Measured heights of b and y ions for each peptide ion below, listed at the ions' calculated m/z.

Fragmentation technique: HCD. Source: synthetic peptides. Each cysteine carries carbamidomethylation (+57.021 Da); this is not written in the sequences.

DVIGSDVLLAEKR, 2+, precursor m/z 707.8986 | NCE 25
175.119	5	y1+
215.103	36	b2+
303.214	15	y2+
328.187	13	b3+
385.208	7	b4+
432.257	7	y3+
472.240	5	b5+
503.294	15	y4+
515.798	5	y9++
544.309	28	y10++
587.267	7	b6+
600.851	100	y11++
616.378	16	y5+
650.385	12	y12++
686.336	9	b7+
729.462	22	y6+
799.420	6	b8+
828.530	13	y7+
912.504	3	b9+
943.557	13	y8+
983.541	2	b10+
1030.589	12	y9+
1087.611	55	y10+
1112.583	3	b11+
1200.695	12	y11+

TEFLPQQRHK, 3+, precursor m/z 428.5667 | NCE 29
147.113	5	y1+
231.098	23	b2+
284.172	2	y2+
348.699	3	y5++
378.166	4	b3+
397.225	100	y6++
440.273	2	y3+
453.767	17	y7++
527.301	24	y8++
568.331	8	y4+
591.823	8	y9++
696.390	8	y5+
793.443	55	y6+
906.527	2	y7+

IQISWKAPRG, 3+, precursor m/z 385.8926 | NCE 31
242.150	26	b2+
264.666	10	y5++
329.193	43	y3+
355.234	3	b3+
357.706	18	y6++
400.230	100	y4+
401.222	57	y7++
457.764	27	y8++
521.793	17	y9++
528.325	80	y5+
714.405	27	y6+
801.437	66	y7+